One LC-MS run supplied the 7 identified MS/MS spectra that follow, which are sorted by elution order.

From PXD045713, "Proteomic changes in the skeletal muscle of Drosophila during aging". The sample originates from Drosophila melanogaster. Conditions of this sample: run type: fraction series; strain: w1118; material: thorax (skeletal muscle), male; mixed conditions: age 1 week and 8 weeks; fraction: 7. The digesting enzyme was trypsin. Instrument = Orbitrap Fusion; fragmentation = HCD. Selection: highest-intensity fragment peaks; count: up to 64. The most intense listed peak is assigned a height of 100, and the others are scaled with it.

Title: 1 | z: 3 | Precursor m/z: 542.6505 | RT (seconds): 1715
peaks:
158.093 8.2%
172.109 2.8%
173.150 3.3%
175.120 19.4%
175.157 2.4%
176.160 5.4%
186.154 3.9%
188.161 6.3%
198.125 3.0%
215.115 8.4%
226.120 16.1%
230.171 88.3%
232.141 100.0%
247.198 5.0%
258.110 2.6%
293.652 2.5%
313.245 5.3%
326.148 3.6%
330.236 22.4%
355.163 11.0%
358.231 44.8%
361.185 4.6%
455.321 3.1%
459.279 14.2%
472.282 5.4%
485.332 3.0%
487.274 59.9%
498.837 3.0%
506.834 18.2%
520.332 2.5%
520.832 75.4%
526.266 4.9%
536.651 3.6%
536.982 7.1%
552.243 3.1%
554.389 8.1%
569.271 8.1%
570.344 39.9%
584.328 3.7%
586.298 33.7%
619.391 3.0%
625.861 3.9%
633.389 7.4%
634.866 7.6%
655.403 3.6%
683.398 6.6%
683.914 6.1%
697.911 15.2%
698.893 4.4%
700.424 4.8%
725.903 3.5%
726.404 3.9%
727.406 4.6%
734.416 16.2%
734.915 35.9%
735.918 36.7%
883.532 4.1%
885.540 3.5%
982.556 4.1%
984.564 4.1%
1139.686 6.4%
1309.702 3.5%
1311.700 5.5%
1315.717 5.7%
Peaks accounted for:
ion	m/z
y1+ +R	175.120
y2+ +G	232.141
y3+ +E	361.185
y5+ +PQ	586.298
y5++	293.652
y6++ +K(tmt)	472.282
y8+ +PV	1139.686
y8++	570.344
y9++ +E	634.866
b1+ +(tmt)-Q	358.231
b2+ +E	487.274
b3+ +P	584.328
b4+ +V	683.398
b5++ +K(tmt)	520.832
b7++ +PQ	633.389
b8++ +E	697.911
y1-NH3+	158.093
y2-NH3+	215.115
y5-NH3+	569.271
y9-H2O++	625.861
a1+	330.236
a2+	459.279
a4+	655.403
precursor-H2O+++	536.651
precursor-NH3+++	536.982
internal PQ-CO	198.125
internal PQ	226.120
internal QE	258.110
internal PQE	355.163
internal K(tmt)P	455.321
internal PVK(tmt)	554.389
whole tag	230.171
Plausible peptides:
1. (tmt)-QEPVK(tmt)PQEGR | 0.99
Chemical formula: C65[13C]8H122N18[15N]2O21
Calculated monoisotopic mass: 1624.9302 Da
Explained intensity: 74%

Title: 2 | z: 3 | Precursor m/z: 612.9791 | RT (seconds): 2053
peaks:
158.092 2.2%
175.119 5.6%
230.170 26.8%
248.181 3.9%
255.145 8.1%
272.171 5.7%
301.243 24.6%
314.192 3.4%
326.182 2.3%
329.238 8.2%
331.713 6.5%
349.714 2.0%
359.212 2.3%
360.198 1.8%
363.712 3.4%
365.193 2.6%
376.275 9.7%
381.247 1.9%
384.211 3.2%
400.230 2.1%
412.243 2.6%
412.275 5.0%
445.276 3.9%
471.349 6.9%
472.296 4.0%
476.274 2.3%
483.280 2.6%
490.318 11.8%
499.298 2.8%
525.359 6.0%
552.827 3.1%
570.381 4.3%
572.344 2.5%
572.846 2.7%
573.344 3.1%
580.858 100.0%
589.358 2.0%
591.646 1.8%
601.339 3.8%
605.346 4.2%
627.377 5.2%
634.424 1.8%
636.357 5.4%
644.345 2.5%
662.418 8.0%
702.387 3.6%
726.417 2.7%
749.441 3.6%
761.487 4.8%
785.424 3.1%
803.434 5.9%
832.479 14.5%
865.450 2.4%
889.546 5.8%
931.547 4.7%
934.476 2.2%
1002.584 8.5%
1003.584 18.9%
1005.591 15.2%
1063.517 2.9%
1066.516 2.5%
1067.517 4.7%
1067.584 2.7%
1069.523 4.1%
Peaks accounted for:
ion	m/z
y1+ +K(tmt)	376.275
y2+ +N	490.318
y3+ +H	627.377
y3++	314.192
b1+ +(tmt)-E	359.212
b2+ +I	472.296
b3+ +E	601.339
b4+ +T	702.387
b5+ +T	803.434
b6+ +M	934.476
b7+ +E	1063.517
b5-H2O+	785.424
a3+	573.344
precursor-CH4SO+++	591.646
whole tag	230.170
Plausible peptides:
1. (tmt)-EIETTMEM(ox)HNK(tmt) | 0.90
Chemical formula: C71[13C]8H131N17[15N]2O26S2
Calculated monoisotopic mass: 1835.9163 Da
Explained intensity: 20%

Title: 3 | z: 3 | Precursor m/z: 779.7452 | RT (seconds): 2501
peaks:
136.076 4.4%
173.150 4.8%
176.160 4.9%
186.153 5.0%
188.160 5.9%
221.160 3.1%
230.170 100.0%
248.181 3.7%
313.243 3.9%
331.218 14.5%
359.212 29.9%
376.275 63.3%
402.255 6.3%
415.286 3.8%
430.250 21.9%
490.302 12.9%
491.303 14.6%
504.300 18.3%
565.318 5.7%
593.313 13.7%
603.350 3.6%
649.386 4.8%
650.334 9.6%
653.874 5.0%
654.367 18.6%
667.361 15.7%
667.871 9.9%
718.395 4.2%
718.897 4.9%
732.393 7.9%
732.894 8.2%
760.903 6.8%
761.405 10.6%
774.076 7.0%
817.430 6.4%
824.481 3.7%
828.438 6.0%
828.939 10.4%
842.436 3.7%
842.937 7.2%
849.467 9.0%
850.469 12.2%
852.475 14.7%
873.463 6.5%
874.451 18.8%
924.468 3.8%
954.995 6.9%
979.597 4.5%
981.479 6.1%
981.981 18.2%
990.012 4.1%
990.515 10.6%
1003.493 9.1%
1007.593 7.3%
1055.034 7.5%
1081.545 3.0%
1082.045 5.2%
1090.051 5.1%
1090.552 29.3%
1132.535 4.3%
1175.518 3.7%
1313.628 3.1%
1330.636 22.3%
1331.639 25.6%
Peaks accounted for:
ion	m/z
y1+ +K(tmt)	376.275
y2+ +D	491.303
y3+ +Y	654.367
y4+ +Y	817.430
y5+ +G	874.451
y6+ +E	1003.493
y7+ +E	1132.535
y9+ +PT	1330.636
y13++	990.012
b1+ +(tmt)-E	359.212
b2+ +A	430.250
b3+ +Y	593.313
b4+ +G	650.334
b5+ +K(tmt)	1007.593
b5++	504.300
b7++ +PT	603.350
b8++ +E	667.871
b9++ +E	732.393
b10++ +G	760.903
b11++ +Y	842.436
b13++ +YD	981.479
a1+	331.218
a2+	402.255
a3+	565.318
a5+	979.597
precursor-NH3+++	774.076
internal GK(tmt)	415.286
internal AYGK(tmt)	649.386
imm. Y	136.076
whole tag	230.170
b9++ isotope	732.894
b10++ isotope	761.405
b11++ isotope	842.937
y9+ isotope	1331.639
Plausible peptides:
1. (tmt)-EAYGK(tmt)PTEEGYYDK(tmt) | 0.99
Chemical formula: C98[13C]12H164N19[15N]3O33
Calculated monoisotopic mass: 2336.2145 Da
Explained intensity: 68%

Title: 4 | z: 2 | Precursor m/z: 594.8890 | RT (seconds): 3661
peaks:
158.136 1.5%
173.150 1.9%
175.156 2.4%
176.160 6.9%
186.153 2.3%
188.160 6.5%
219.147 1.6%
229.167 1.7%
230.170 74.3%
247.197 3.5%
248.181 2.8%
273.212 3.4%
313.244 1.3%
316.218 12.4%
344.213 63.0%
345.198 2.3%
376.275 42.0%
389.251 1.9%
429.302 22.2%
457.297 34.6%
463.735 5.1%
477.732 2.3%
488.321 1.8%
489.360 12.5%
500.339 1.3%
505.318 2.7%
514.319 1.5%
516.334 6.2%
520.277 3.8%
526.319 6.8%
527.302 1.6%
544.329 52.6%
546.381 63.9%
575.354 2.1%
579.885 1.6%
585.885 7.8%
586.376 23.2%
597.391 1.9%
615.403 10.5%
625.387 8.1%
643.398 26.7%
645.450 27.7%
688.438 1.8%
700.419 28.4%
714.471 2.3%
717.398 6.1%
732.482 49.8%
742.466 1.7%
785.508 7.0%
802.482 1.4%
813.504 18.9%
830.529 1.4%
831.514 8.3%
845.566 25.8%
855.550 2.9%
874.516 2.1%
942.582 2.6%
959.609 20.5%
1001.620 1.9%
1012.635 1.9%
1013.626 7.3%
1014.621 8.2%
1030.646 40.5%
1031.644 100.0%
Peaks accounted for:
ion	m/z
y1+ +K(tmt)	376.275
y2+ +L	489.360
y3+ +G	546.381
y4+ +V	645.450
y5+ +S	732.482
y6+ +L	845.566
b1+ +(tmt)-N	344.213
b2+ +L	457.297
b3+ +S	544.329
b4+ +V	643.398
b5+ +G	700.419
b6+ +L	813.504
y5-H2O+	714.471
b3-H2O+	526.319
b3-NH3+	527.302
b4-H2O+	625.387
a1+	316.218
a2+	429.302
a3+	516.334
a4+	615.403
a6+	785.508
precursor-H2O++	585.885
precursor-NH3++	586.376
whole tag	230.170
Plausible peptides:
1. (tmt)-NLSVGLK(tmt) | 0.99
Chemical formula: C48[13C]8H99N11[15N]2O14
Calculated monoisotopic mass: 1187.7644 Da
Explained intensity: 70%

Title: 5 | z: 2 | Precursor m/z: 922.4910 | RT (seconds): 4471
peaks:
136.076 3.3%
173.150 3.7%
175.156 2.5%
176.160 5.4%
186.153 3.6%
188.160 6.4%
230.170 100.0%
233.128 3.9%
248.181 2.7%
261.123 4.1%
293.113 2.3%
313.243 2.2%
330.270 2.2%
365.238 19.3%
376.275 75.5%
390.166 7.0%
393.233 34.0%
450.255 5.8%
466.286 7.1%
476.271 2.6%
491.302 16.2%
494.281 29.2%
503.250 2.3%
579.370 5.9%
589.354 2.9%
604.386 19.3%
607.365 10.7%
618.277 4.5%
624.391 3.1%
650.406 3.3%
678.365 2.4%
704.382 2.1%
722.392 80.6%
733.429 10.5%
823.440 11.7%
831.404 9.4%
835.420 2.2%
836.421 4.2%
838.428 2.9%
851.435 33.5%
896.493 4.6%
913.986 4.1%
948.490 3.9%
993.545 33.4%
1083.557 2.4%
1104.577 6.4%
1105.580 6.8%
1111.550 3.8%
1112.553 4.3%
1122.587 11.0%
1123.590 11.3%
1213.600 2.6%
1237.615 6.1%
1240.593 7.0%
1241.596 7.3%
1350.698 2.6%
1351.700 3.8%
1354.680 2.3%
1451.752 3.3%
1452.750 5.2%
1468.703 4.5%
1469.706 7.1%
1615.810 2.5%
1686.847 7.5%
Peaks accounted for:
ion	m/z
y1+ +K(tmt)	376.275
y2+ +D	491.302
y3+ +L	604.386
y4+ +E	733.429
y5+ +Y	896.493
y6+ +P	993.545
y7+ +E	1122.587
y8+ +D	1237.615
y9+ +L	1350.698
y10+ +T	1451.752
b1+ +(tmt)-Y	393.233
b2+ +T	494.281
b3+ +L	607.365
b4+ +D	722.392
b5+ +E	851.435
b6+ +P	948.490
b7+ +Y	1111.550
b8+ +E	1240.593
b10+ +LD	1468.703
y7-H2O+	1104.577
b2-H2O+	476.271
b3-H2O+	589.354
b4-H2O+	704.382
a1+	365.238
a2+	466.286
a3+	579.370
a5+	823.440
a7+	1083.557
internal PY-CO	233.128
internal PY	261.123
internal YE	293.113
internal EPY	390.166
internal PYEL	503.250
internal PYELD	618.277
imm. Y	136.076
whole tag	230.170
y7-H2O+ isotope	1105.580
b7+ isotope	1112.553
y7+ isotope	1123.590
b8+ isotope	1241.596
y9+ isotope	1351.700
y10+ isotope	1452.750
b10+ isotope	1469.706
Plausible peptides:
1. (tmt)-YTLDEPYELDK(tmt) | 0.99
Chemical formula: C79[13C]8H132N14[15N]2O27
Calculated monoisotopic mass: 1842.9657 Da
Explained intensity: 88%

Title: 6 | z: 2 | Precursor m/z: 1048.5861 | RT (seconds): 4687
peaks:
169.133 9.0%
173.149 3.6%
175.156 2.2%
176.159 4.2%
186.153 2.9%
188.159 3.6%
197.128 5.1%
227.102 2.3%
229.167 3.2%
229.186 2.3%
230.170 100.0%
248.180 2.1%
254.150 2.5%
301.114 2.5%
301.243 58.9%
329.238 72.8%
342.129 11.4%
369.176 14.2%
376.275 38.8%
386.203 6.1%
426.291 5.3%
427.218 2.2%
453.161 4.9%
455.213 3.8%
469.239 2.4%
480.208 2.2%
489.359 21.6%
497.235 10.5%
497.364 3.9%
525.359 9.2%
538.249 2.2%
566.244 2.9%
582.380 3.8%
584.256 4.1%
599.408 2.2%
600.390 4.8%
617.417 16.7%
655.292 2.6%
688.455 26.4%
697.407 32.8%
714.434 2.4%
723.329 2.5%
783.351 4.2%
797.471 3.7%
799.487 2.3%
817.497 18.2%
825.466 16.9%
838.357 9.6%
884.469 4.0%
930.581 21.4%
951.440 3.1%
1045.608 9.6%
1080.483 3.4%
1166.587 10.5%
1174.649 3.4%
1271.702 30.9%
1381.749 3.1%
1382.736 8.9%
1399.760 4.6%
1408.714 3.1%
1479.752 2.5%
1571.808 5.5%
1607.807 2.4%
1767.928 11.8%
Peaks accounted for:
ion	m/z
y1+ +K(tmt)	376.275
y2+ +I	489.359
y3+ +Q	617.417
y4+ +A	688.455
y5+ +E	817.497
y6+ +I	930.581
y7+ +D	1045.608
y8+ +E	1174.649
y9+ +P	1271.702
y10+ +Q	1399.760
y12+ +GD	1571.808
y14+ +PV	1767.928
y14++	884.469
b1+ +(tmt)-V	329.238
b2+ +P	426.291
b3+ +V	525.359
b4+ +G	582.380
b5+ +D	697.407
b6+ +Q	825.466
b9+ +PED	1166.587
b11+ +IE	1408.714
b12+ +A	1479.752
b13+ +Q	1607.807
y3-H2O+	599.408
y3-NH3+	600.390
y5-H2O+	799.487
y10-H2O+	1381.749
y10-NH3+	1382.736
a1+	301.243
a3+	497.364
a6+	797.471
internal PV-CO	169.133
internal PV	197.128
internal PE	227.102
internal PVG	254.150
internal GDQ	301.114
internal PED	342.129
internal PVGD	369.176
internal PEDI	455.213
internal PVGDQ	497.235
internal PEDIE	584.256
internal PEDIEA	655.292
whole tag	230.170
Plausible peptides:
1. (tmt)-VPVGDQPEDIEAQIK(tmt) | 0.99
Chemical formula: C87[13C]8H156N20[15N]2O30
Calculated monoisotopic mass: 2095.1567 Da
Explained intensity: 90%

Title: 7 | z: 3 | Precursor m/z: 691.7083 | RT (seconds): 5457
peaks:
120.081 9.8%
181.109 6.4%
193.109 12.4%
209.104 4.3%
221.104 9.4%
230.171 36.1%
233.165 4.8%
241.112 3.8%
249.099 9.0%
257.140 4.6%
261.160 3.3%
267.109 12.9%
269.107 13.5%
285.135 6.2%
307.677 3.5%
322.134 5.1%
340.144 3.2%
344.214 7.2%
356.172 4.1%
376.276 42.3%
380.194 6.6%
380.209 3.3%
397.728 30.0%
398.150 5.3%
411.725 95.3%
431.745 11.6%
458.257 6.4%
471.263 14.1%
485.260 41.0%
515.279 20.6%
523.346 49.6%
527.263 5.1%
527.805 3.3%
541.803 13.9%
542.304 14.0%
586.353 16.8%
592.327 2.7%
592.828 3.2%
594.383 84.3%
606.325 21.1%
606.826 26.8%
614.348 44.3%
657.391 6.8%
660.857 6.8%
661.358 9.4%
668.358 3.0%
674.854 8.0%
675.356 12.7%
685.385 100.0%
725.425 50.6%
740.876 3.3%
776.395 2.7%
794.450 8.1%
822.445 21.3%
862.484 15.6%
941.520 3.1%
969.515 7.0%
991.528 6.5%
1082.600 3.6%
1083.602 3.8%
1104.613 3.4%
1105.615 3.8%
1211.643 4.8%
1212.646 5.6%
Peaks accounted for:
ion	m/z
y1+ +K(tmt)	376.276
y2+ +F	523.346
y3+ +A	594.383
y4+ +M	725.425
y5+ +H	862.484
y5++	431.745
y6+ +E	991.528
y7+ +L	1104.613
b1+ +(tmt)-N	344.214
b2+ +N	458.257
b3+ +G	515.279
b4+ +V	614.348
b5+ +A	685.385
b6+ +H	822.445
b6++	411.725
b7+ +F	969.515
b7++	485.260
b8+ +L	1082.600
b8++	541.803
b9+ +E	1211.643
b9++	606.325
b10++ +H	674.854
b5-NH3+	668.358
a4+	586.353
a5+	657.391
a6+	794.450
a7+	941.520
internal AH-CO	181.109
internal AH	209.104
internal FL-CO	233.165
internal HM-CO	241.112
internal EH-H2O	249.099
internal HF-CO	257.140
internal FL	261.160
internal EH	267.109
internal HM	269.107
internal HF	285.135
internal HMA	340.144
internal AHF	356.172
internal LEH	380.194
internal EHM	398.150
internal HFLE	527.263
imm. F	120.081
whole tag	230.171
b8++ isotope	542.304
b9++ isotope	606.826
b10++ isotope	675.356
b8+ isotope	1083.602
y7+ isotope	1105.615
b9+ isotope	1212.646
Plausible peptides:
1. (tmt)-NNGVAHFLEHMAFK(tmt) | 0.99
Chemical formula: C89[13C]8H147N23[15N]2O23S
Calculated monoisotopic mass: 2072.1031 Da
Explained intensity: 89%